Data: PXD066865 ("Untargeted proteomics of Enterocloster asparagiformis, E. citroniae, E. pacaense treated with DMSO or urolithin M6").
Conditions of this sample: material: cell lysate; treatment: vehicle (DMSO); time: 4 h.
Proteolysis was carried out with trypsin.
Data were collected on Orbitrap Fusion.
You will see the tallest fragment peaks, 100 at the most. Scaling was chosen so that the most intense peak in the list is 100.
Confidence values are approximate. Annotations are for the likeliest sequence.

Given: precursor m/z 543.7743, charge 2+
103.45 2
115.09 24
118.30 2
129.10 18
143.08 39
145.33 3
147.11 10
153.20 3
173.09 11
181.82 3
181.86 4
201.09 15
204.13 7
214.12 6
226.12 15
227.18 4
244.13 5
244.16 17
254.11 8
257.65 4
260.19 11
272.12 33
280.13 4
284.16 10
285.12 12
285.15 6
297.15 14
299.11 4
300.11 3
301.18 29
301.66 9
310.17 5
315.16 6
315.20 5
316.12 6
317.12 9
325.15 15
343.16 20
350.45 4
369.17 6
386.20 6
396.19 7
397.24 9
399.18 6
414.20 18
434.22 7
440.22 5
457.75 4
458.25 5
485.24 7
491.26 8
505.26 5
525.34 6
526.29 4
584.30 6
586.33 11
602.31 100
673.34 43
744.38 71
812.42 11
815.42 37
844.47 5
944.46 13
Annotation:
147.11  y1
204.13  y2
434.22  y4
505.26  y5
602.31  y6
301.66  y6++
673.34  y7
744.38  y8
815.42  y9
944.46  y10
143.08  b2
272.12  b3
343.16  b4
414.20  b5
485.24  b6
129.10  y1-H2O
315.16  y3-H2O
584.30  y6-H2O
254.11  b3-H2O
325.15  b4-H2O
396.19  b5-H2O
115.09  a2
244.13  a3
386.20  a5
173.09  internal AT
201.09  internal AE
214.12  internal AAA
399.18  internal PATE
Candidate: AAEAAAPATEGK
Confidence: 0.99
Close rivals: none
Mods: none
Calculated mass: 1085.5353 Da
Precursor error: -1.2 ppm
Protein: BMP family ABC transporter substrate-binding protein (ABID13_003854, A0AA41FAK8)
Protein's organism: Enterocloster citroniae
Precursor neutral mass: 1085.534 Da
Stretches of unproven order: T9-E10